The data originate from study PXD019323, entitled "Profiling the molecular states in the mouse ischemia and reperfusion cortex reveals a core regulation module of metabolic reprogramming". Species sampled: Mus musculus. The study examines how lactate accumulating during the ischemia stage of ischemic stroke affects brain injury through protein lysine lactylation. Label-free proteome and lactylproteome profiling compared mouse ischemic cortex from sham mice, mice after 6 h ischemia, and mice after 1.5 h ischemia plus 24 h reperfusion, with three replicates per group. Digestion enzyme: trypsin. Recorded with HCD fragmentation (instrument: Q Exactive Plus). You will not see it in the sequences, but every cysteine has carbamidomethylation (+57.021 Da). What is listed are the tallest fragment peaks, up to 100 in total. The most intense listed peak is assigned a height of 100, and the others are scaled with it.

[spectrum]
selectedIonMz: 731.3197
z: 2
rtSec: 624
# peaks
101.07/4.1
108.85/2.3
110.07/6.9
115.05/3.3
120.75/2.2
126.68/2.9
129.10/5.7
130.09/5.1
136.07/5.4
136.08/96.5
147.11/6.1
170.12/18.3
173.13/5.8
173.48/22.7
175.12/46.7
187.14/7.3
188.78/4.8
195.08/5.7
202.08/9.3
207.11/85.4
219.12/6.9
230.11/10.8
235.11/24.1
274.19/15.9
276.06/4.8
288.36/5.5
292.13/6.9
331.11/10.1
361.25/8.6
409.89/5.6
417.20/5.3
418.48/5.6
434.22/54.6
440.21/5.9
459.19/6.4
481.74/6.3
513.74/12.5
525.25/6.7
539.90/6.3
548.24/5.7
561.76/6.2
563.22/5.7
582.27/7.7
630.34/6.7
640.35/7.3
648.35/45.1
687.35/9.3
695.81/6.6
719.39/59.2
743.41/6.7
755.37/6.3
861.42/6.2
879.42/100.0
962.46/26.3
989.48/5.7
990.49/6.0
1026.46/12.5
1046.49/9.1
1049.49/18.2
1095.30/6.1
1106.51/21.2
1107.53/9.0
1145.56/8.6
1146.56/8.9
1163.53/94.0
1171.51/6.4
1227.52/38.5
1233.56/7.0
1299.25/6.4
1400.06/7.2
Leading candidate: AYGGSM[Oxidation]CAK[hydroxyisobutyryl]CVR - 0.90
Calculated mass: 1460.6210 Da | Mass error: +2.6 ppm | Share of listed intensity explained: 72% | Bond coverage: 10 of 11 | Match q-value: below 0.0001 | Source protein: Large ribosomal subunit protein eL34 (Rpl34, Q9D1R9) | Residues: 77-88 | Organism: Mus musculus | Neutral mass: 1460.625 Da | Order taken from the database: G4-S5
Fragment matches: y1 = 175.12, y2 = 274.19, y3 = 434.22, y4 = 648.35, y5 = 719.39, y6 = 879.42, y6^2 = 440.21, y7 = 1026.46, y7^2 = 513.74, y10 = 1227.52, y11^2 = 695.81, b2 = 235.11, b3 = 292.13, y3-NH3 = 417.20, y4-H2O = 630.34, y7-CH4SO = 962.46, y7-CH4SO^2 = 481.74, y8-CH4SO = 1049.49, y8-H2O^2 = 548.24, y9-CH4SO = 1106.51, y10-CH4SO = 1163.53, a2 = 207.11, GG internal = 115.05, GGS internal = 202.08, immonium Y = 136.08